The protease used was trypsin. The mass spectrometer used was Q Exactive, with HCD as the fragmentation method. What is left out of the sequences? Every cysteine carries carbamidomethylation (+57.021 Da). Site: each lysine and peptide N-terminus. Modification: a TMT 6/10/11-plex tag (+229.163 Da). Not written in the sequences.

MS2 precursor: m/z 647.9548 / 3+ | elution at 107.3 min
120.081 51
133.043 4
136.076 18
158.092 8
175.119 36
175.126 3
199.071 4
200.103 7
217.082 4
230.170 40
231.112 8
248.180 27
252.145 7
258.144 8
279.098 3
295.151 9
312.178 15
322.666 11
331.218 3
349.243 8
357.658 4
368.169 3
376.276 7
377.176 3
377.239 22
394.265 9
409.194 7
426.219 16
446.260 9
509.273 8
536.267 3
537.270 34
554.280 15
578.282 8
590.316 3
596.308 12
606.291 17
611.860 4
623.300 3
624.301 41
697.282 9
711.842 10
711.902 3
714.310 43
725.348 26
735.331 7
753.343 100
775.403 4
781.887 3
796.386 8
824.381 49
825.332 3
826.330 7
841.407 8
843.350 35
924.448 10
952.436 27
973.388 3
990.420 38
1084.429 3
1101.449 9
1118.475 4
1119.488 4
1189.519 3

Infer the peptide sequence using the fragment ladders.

The precursor, m/z 647.9548 with charge state 3+, has neutral mass 1940.843 Da.

Reading from the C-terminal end, the y series starts at water plus a proton (19.018):
y1 175.119: +156.101 = R
y2 312.178: +137.059 = H
y3 426.219: +114.041 = N
y4 554.280: +128.061 = Q
y5 714.310: +160.030 = C(+57.02)
y6 843.350: +129.040 = E
y7 990.420: +147.070 = F
y8 1118.475: +128.055 = Q
y9 1189.519: +71.044 = A
Step from the last y ion to MH+: 752.33 = residues not identified by this step

b series, read from the N-terminus, starting from a proton (1.007):
b1 377.239: +376.232 = F with the terminal +229.16
b2 537.270: +160.031 = C(+57.02)
b3 624.301: +87.031 = S
b4 753.343: +129.042 = E
b5 824.381: +71.038 = A
b6 952.436: +128.055 = Q

It matches FCSEAQFECQNHR, which is 1940.846 Da by calculation.

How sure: almost certain
Peak annotations: 175.119 = y1 +R; 312.178 = y2 +H; 426.219 = y3 +N; 554.280 = y4 +Q; 714.310 = y5 +C; 357.658 = y5^2+; 843.350 = y6 +E; 990.420 = y7 +F; 1118.475 = y8 +Q; 1189.519 = y9 +A; 377.239 = b1 +F; 537.270 = b2 +C; 624.301 = b3 +S; 753.343 = b4 +E; 824.381 = b5 +A; 952.436 = b6 +Q; 158.092 = y1-NH3; 295.151 = y2-NH3; 409.194 = y3-NH3; 536.267 = y4-H2O; 697.282 = y5-NH3; 825.332 = y6-H2O; 826.330 = y6-NH3; 973.388 = y7-NH3; 1101.449 = y8-NH3; 606.291 = b3-H2O; 735.331 = b4-H2O; 349.243 = a1; 509.273 = a2; 596.308 = a3; 725.348 = a4; 796.386 = a5; 924.448 = a6; 199.071 = SE-H2O internal; 200.103 = AQ internal; 217.082 = SE internal; 120.081 = imm. F; 133.043 = imm. C(cam); 230.170 = tag ion; 1119.488 = y8 13C